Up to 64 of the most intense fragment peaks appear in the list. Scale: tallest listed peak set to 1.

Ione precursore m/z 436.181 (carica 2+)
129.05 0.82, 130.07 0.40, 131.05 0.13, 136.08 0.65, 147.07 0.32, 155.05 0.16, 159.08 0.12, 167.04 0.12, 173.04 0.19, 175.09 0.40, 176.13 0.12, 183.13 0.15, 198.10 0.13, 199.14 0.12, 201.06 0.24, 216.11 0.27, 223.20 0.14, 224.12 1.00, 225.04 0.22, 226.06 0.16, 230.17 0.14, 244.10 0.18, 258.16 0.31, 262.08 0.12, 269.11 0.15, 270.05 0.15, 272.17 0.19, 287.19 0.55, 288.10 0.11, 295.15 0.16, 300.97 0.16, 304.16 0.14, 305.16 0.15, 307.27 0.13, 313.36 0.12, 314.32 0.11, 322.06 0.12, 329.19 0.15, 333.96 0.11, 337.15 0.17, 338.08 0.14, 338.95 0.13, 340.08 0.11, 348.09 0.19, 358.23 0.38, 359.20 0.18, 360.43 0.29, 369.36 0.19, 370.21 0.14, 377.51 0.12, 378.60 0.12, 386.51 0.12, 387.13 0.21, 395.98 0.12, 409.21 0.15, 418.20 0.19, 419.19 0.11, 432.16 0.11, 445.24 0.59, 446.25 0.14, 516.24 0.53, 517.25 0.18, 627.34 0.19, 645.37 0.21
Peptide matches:
1. AGEAS[+79.9663]AASK (low)
Assigned peaks:
  147.07 y1
  305.16 y3
  129.05 b2
  258.16 b3
  329.19 b4
  445.24 y5-H3PO4
  516.24 y6-H3PO4
  645.37 y7-H3PO4
  627.34 b8-H3PO4
  230.17 a3
  446.25 y5-H3PO4 13C
  517.25 y6-H3PO4 13C

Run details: The sample derives from Mus musculus. Measurements were performed with Orbitrap Fusion Lumos as the instrument. Low-resolution MS/MS; allow 0.5 m/z on fragment masses.